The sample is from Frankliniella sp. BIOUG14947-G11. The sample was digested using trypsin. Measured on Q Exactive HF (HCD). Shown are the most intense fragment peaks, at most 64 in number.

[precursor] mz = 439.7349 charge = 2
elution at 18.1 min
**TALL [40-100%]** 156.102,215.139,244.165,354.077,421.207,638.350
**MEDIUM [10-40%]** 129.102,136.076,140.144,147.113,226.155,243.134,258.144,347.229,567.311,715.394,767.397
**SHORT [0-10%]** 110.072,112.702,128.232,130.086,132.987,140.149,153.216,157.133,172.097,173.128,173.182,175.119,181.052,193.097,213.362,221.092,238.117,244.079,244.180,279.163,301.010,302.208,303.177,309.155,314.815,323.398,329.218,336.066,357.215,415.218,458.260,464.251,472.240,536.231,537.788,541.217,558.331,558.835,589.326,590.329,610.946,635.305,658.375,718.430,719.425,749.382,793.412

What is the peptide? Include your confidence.
YGK[+72.0211]VDPK
Chance of being right: 90%

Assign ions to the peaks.
147.11 y1; 244.17 y2; 458.26 y4; 658.38 y5; 715.39 y6; 221.09 b2; 421.21 b3; 635.31 b5; 129.10 y1-H2O; 130.09 y1-NH3; 226.16 y2-H2O; 193.10 a2; 357.22 internal-GK[+72.0211]V; 415.22 internal-K[+72.0211]VD; 472.24 internal-GK[+72.0211]VD; 136.08 immonium Y

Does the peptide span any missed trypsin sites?
No missed sites.

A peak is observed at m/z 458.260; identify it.
m/z 458.260: y4, the last 4 residues (VDPK), charge 1+.

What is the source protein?
NADH dehydrogenase [ubiquinone] 1 beta subcomplex subunit 9 (LOC113213785, A0A6J1T6B0, Frankliniella occidentalis), residues 135 to 141 (other genes whose proteins hold it: 1).

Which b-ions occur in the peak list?
b2, b3 and b5.